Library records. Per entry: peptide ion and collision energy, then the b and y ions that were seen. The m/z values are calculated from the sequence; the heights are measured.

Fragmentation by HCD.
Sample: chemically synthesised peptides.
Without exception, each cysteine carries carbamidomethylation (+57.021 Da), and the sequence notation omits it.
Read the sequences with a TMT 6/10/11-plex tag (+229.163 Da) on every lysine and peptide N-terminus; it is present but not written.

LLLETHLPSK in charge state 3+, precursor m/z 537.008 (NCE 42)
[
mass: 280.684, intensity: 70, assignment: y3²⁺
mass: 343.254, intensity: 190, assignment: b1
mass: 376.276, intensity: 310, assignment: y1
mass: 456.338, intensity: 280, assignment: b2
mass: 463.308, intensity: 260, assignment: y2
mass: 468.789, intensity: 40, assignment: b6²⁺
mass: 560.361, intensity: 1000, assignment: y3
mass: 569.422, intensity: 270, assignment: b3
mass: 673.445, intensity: 90, assignment: y4
mass: 698.465, intensity: 550, assignment: b4
mass: 799.513, intensity: 450, assignment: b5
]

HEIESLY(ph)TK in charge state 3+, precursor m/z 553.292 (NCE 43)
[
mass: 184.118, intensity: 30, assignment: b1²⁺
mass: 248.639, intensity: 160, assignment: b2²⁺
mass: 305.182, intensity: 120, assignment: b3²⁺
mass: 367.229, intensity: 470, assignment: b1
mass: 369.703, intensity: 150, assignment: b4²⁺
mass: 376.276, intensity: 460, assignment: y1
mass: 413.219, intensity: 90, assignment: b5²⁺
mass: 417.222, intensity: 50, assignment: y4²⁺
mass: 477.323, intensity: 700, assignment: y2
mass: 496.272, intensity: 1000, assignment: b2
mass: 609.356, intensity: 260, assignment: b3
mass: 720.353, intensity: 540, assignment: y3
mass: 738.398, intensity: 230, assignment: b4
mass: 825.430, intensity: 140, assignment: b5
mass: 833.437, intensity: 50, assignment: y4
mass: 920.469, intensity: 60, assignment: y5
]

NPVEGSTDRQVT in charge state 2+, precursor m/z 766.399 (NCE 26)
[
mass: 344.213, intensity: 920, assignment: b1
mass: 503.294, intensity: 460, assignment: y4
mass: 540.334, intensity: 160, assignment: b3
mass: 593.307, intensity: 370, assignment: b9²⁺
mass: 594.796, intensity: 30, assignment: y11²⁺
mass: 618.321, intensity: 20, assignment: y5
mass: 657.336, intensity: 180, assignment: b10²⁺
mass: 669.377, intensity: 420, assignment: b4
mass: 706.870, intensity: 950, assignment: b11²⁺
mass: 726.398, intensity: 50, assignment: b5
mass: 806.400, intensity: 30, assignment: y7
mass: 813.430, intensity: 70, assignment: b6
mass: 863.422, intensity: 410, assignment: y8
mass: 914.478, intensity: 40, assignment: b7
mass: 992.464, intensity: 140, assignment: y9
mass: 1029.505, intensity: 460, assignment: b8
mass: 1188.585, intensity: 1000, assignment: y11
]

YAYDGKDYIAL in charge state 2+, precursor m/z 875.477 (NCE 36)
[
mass: 203.139, intensity: 20, assignment: y2
mass: 393.234, intensity: 330, assignment: b1
mass: 464.271, intensity: 230, assignment: b2
mass: 578.824, intensity: 60, assignment: b6²⁺
mass: 627.334, intensity: 100, assignment: b3
mass: 636.337, intensity: 1000, assignment: b7²⁺
mass: 717.869, intensity: 410, assignment: b8²⁺
mass: 742.361, intensity: 350, assignment: b4
mass: 774.411, intensity: 210, assignment: b9²⁺
mass: 799.382, intensity: 20, assignment: b5
mass: 809.930, intensity: 120, assignment: b10²⁺
mass: 1008.593, intensity: 130, assignment: y7
mass: 1123.620, intensity: 30, assignment: y8
mass: 1271.667, intensity: 10, assignment: b7
mass: 1286.683, intensity: 30, assignment: y9
mass: 1357.720, intensity: 40, assignment: y10
]

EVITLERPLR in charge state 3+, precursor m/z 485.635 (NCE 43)
[
mass: 175.119, intensity: 670, assignment: y1
mass: 193.132, intensity: 40, assignment: y3²⁺
mass: 271.182, intensity: 200, assignment: y4²⁺
mass: 288.203, intensity: 50, assignment: y2
mass: 335.703, intensity: 30, assignment: y5²⁺
mass: 359.213, intensity: 800, assignment: b1
mass: 385.256, intensity: 490, assignment: y3
mass: 392.245, intensity: 30, assignment: y6²⁺
mass: 442.769, intensity: 50, assignment: y7²⁺
mass: 458.281, intensity: 1000, assignment: b2
mass: 499.311, intensity: 80, assignment: y8²⁺
mass: 535.824, intensity: 40, assignment: b7²⁺
mass: 541.357, intensity: 30, assignment: y4
mass: 548.846, intensity: 120, assignment: y9²⁺
mass: 571.365, intensity: 390, assignment: b3
mass: 584.350, intensity: 20, assignment: b8²⁺
mass: 640.892, intensity: 20, assignment: b9²⁺
mass: 670.399, intensity: 20, assignment: y5
mass: 672.413, intensity: 200, assignment: b4
mass: 783.484, intensity: 20, assignment: y6
mass: 785.497, intensity: 30, assignment: b5
mass: 884.531, intensity: 40, assignment: y7
mass: 914.540, intensity: 30, assignment: b6
mass: 997.615, intensity: 20, assignment: y8
mass: 1096.684, intensity: 20, assignment: y9
]

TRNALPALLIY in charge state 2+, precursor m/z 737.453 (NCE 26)
[
mass: 295.165, intensity: 60, assignment: y2
mass: 477.290, intensity: 40, assignment: b7²⁺
mass: 533.832, intensity: 280, assignment: b8²⁺
mass: 590.374, intensity: 1000, assignment: b9²⁺
mass: 646.916, intensity: 690, assignment: b10²⁺
mass: 689.423, intensity: 20, assignment: y6
mass: 785.483, intensity: 60, assignment: b5
mass: 953.573, intensity: 20, assignment: b7
mass: 1066.657, intensity: 60, assignment: b8
mass: 1179.741, intensity: 110, assignment: b9
]

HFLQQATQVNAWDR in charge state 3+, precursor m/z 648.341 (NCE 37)
[
mass: 175.119, intensity: 490, assignment: y1
mass: 184.118, intensity: 20, assignment: b1²⁺
mass: 257.652, intensity: 160, assignment: b2²⁺
mass: 290.146, intensity: 90, assignment: y2
mass: 314.194, intensity: 130, assignment: b3²⁺
mass: 367.229, intensity: 720, assignment: b1
mass: 378.224, intensity: 580, assignment: b4²⁺
mass: 442.253, intensity: 390, assignment: b5²⁺
mass: 476.225, intensity: 140, assignment: y3
mass: 477.772, intensity: 140, assignment: b6²⁺
mass: 514.298, intensity: 1000, assignment: b2
mass: 528.295, intensity: 40, assignment: b7²⁺
mass: 547.262, intensity: 180, assignment: y4
mass: 592.325, intensity: 10, assignment: b8²⁺
mass: 627.382, intensity: 920, assignment: b3
mass: 661.305, intensity: 550, assignment: y5
mass: 755.440, intensity: 600, assignment: b4
mass: 760.374, intensity: 510, assignment: y6
mass: 883.499, intensity: 160, assignment: b5
mass: 888.432, intensity: 330, assignment: y7
mass: 954.536, intensity: 70, assignment: b6
mass: 989.480, intensity: 480, assignment: y8
mass: 1055.583, intensity: 30, assignment: b7
mass: 1060.517, intensity: 280, assignment: y9
mass: 1183.642, intensity: 10, assignment: b8
mass: 1188.576, intensity: 110, assignment: y10
mass: 1316.634, intensity: 10, assignment: y11
]

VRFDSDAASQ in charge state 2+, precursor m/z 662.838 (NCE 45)
[
mass: 147.076, intensity: 460, assignment: y1
mass: 234.108, intensity: 270, assignment: y2
mass: 329.239, intensity: 120, assignment: b1
mass: 417.737, intensity: 50, assignment: b5²⁺
mass: 475.251, intensity: 1000, assignment: b6²⁺
mass: 485.340, intensity: 50, assignment: b2
mass: 510.769, intensity: 100, assignment: b7²⁺
mass: 546.288, intensity: 30, assignment: b8²⁺
mass: 632.408, intensity: 10, assignment: b3
mass: 747.435, intensity: 70, assignment: b4
mass: 834.467, intensity: 20, assignment: b5
mass: 949.494, intensity: 210, assignment: b6
mass: 1020.531, intensity: 40, assignment: b7
]

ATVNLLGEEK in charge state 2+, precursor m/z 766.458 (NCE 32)
[
mass: 301.207, intensity: 580, assignment: b1
mass: 376.276, intensity: 540, assignment: y1
mass: 402.255, intensity: 570, assignment: b2
mass: 501.323, intensity: 470, assignment: b3
mass: 505.318, intensity: 470, assignment: y2
mass: 615.366, intensity: 740, assignment: b4
mass: 616.358, intensity: 160, assignment: y9²⁺
mass: 634.361, intensity: 160, assignment: y3
mass: 691.382, intensity: 1000, assignment: y4
mass: 728.450, intensity: 720, assignment: b5
mass: 804.466, intensity: 680, assignment: y5
mass: 841.534, intensity: 610, assignment: b6
mass: 898.556, intensity: 150, assignment: b7
mass: 917.551, intensity: 320, assignment: y6
mass: 1027.599, intensity: 290, assignment: b8
mass: 1031.593, intensity: 550, assignment: y7
mass: 1130.662, intensity: 250, assignment: y8
mass: 1156.641, intensity: 240, assignment: b9
mass: 1231.710, intensity: 340, assignment: y9
]

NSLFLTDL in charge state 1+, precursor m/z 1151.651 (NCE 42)
[
mass: 344.213, intensity: 550, assignment: b1
mass: 431.245, intensity: 1000, assignment: b2
mass: 544.329, intensity: 450, assignment: b3
mass: 691.398, intensity: 150, assignment: b4
mass: 804.482, intensity: 10, assignment: b5
]